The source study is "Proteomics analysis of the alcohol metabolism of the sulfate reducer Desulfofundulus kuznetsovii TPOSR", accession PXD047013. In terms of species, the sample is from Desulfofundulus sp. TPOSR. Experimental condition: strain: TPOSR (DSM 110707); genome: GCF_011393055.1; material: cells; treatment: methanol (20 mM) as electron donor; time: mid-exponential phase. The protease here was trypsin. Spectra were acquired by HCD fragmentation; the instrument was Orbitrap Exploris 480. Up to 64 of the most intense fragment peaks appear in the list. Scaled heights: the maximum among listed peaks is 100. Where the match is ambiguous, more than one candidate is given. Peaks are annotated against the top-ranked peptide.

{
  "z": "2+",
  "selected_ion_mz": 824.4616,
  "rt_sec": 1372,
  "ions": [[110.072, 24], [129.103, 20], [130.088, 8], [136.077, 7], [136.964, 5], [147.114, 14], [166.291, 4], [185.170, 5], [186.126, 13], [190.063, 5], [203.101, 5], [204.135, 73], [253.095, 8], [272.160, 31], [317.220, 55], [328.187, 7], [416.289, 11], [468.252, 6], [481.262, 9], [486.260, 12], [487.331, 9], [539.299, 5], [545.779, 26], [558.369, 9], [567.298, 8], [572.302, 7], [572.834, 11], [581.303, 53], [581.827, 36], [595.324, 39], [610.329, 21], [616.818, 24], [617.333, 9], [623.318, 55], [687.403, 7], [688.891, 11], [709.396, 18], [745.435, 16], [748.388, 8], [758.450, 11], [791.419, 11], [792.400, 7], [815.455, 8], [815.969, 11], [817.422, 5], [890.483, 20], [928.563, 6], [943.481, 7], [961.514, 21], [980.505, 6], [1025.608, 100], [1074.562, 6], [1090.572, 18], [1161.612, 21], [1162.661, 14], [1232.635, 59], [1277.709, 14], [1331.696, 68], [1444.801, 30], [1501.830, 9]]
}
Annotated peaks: 1025.608: y11 | 204.135: y2 | 1331.696: b14 | 1232.635: b13 | 317.220: y3 | 623.318: b6 | 581.303: b12²⁺ | 595.324: a6 | 581.827: y12²⁺ | 272.160: b3 | 1444.801: b15 | 545.779: b11²⁺ | 616.818: b13²⁺ | 110.072: immonium H | 961.514: b10 | 1161.612: b12 | 890.483: b9 | 129.103: y1-H2O | 1090.572: b11 | 745.435: y15²⁺ | 1277.709: y13 | 1162.661: y12 | 147.114: y1 | 186.126: y2-H2O | 486.260: b5 | 791.419: b8 | 416.289: y4 | 758.450: y8 | 688.891: y14²⁺ | 572.834: y12-H2O²⁺ | 481.262: b10²⁺ | 558.369: y6 | 1501.830: b16 | 487.331: y5 | 253.095: int(DH) | 815.455: p-H2O²⁺ | 130.088: y1-NH3 | 572.302: b12-H2O²⁺ | 687.403: y7 | 328.187: int(LVD) | 468.252: b5-H2O | 928.563: y10
Peptide call: SALVDHPAVAEAAVIGK [firm, 99%]
Chemical formula: C73H122N20O23
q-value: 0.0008
From protein: Acetyl-coenzyme A synthetase (acsA, A0A1M6ANU2)
Precursor neutral mass: 1646.909 Da
Specificity: one end was not made by the enzyme
Stretches of unproven order: S1-A2